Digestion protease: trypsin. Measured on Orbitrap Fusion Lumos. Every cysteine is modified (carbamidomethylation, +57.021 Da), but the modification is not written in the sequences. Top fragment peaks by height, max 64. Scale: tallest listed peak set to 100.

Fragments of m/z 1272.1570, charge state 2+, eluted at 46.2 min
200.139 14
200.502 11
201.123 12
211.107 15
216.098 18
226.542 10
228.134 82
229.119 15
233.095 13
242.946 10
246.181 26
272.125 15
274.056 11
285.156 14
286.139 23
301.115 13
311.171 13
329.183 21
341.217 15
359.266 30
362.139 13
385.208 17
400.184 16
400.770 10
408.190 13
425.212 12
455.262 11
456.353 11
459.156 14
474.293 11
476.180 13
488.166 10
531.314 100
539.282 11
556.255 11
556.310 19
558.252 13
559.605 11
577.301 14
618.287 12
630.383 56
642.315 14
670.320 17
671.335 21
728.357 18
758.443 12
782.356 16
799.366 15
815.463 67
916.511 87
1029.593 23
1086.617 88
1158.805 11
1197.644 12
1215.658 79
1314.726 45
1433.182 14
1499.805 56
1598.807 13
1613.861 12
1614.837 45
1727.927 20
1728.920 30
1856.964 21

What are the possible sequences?
LNLNTMELN(+0.98)GQVEGITGQVGDIVK - 99%

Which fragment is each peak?
246.181 -> y2, 359.266 -> y3, 474.293 -> y4, 531.314 -> y5, 630.383 -> y6, 758.443 -> y7, 815.463 -> y8, 916.511 -> y9, 1029.593 -> y10, 1086.617 -> y11, 1215.658 -> y12, 1314.726 -> y13, 1499.805 -> y15, 1614.837 -> y16, 1727.927 -> y17, 1856.964 -> y18, 228.134 -> b2, 341.217 -> b3, 455.262 -> b4, 556.310 -> b5, 1197.644 -> y12-H2O, 211.107 -> b2-NH3, 539.282 -> b5-NH3, 670.320 -> b6-NH3, 799.366 -> b7-NH3, 200.139 -> a2, 201.123 -> LN(+0.98)-CO internal, 216.098 -> NT internal, 229.119 -> LN(+0.98) internal, 233.095 -> TM internal, 272.125 -> VGD internal, 285.156 -> GQV internal, 286.139 -> LN(+0.98)G internal, 301.115 -> N(+0.98)GQ internal, 311.171 -> LNT-H2O internal, 329.183 -> LNT internal, 362.139 -> TME internal, 385.208 -> VGDI internal, 400.184 -> N(+0.98)GQV internal, 476.180 -> NTME internal, 1728.920 -> y17 isotope

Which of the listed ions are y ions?
y2, y3, y4, y5, y6, y7, y8, y9, y10, y11, y12, y13, y15, y16, y17 and y18.

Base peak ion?
m/z 531.314: y5, the last 5 residues (GDIVK), charge 1+.

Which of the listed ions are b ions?
b2, b3, b4 and b5.

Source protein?
PKD domain containing protein (Fjoh_1410, A5FK25), residues 229 to 252.